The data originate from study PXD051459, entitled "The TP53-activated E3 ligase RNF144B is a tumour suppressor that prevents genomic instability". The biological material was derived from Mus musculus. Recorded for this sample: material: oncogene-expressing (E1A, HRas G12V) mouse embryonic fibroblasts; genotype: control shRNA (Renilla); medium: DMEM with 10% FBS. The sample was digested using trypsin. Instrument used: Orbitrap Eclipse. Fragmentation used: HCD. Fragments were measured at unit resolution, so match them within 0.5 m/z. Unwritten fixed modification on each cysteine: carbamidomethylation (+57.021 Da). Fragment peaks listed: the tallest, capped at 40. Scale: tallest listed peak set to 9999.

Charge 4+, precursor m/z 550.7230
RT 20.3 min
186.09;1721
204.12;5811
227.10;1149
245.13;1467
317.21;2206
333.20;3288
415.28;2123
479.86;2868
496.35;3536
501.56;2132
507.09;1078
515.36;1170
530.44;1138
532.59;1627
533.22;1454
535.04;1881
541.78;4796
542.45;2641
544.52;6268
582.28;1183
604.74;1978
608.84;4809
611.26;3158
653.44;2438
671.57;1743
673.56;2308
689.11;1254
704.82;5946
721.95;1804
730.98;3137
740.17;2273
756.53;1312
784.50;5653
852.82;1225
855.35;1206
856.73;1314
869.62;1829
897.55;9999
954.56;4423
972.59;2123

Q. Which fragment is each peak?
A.
y3 333.20
y4 496.35
y5 611.26
y6 740.17
y7 855.35
b7++ 415.28
b8++ 479.86
b9++ 544.52
b10++ 608.84
b11++ 673.56
b12++ 730.98
b14++ 852.82
b12-H2O++ 721.95

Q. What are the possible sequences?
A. RFSHDGEEEEEDEDYGTR, 99%

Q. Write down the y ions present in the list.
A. y3, y4, y5, y6 and y7.

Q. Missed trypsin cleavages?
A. 1 found, after R1.